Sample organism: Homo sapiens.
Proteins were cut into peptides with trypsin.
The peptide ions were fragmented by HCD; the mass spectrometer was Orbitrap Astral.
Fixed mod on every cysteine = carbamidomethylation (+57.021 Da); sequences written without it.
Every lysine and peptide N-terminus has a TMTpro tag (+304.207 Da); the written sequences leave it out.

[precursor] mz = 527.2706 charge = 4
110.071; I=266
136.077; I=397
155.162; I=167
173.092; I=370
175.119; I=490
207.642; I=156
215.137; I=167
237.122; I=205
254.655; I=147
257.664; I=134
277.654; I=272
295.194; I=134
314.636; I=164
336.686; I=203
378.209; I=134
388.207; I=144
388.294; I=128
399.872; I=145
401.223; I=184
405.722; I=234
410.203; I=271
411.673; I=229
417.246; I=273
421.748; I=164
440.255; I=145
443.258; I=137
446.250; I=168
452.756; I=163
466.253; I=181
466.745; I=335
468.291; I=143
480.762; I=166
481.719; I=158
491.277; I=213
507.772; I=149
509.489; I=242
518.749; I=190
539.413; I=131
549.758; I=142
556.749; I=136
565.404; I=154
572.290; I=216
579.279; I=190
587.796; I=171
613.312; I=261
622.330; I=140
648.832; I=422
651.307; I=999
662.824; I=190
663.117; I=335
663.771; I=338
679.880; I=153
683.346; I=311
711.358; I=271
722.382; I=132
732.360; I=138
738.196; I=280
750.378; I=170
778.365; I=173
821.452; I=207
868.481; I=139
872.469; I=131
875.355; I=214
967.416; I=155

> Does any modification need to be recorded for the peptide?
Yes, the peptide is modified: oxidation on M4.

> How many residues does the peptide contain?
A total of 14 residues.

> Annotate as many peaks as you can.
175.119 (y1) | 136.077 (Imm-Y) | 466.745 (b5 2+) | 683.346 (y5) | 417.246 (y3) | 277.654 (y4 2+) | 410.203 (b4 2+) | 110.071 (Imm-H) | 572.290 (b7-H2O 2+) | 336.686 (b3 2+) | 662.824 (b8 2+) | 579.279 (y9-NH3 2+) | 587.796 (y9 2+) | 868.481 (b5-CH4SO)

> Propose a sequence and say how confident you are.
HTEM(ox)IQTYVEHIER, firm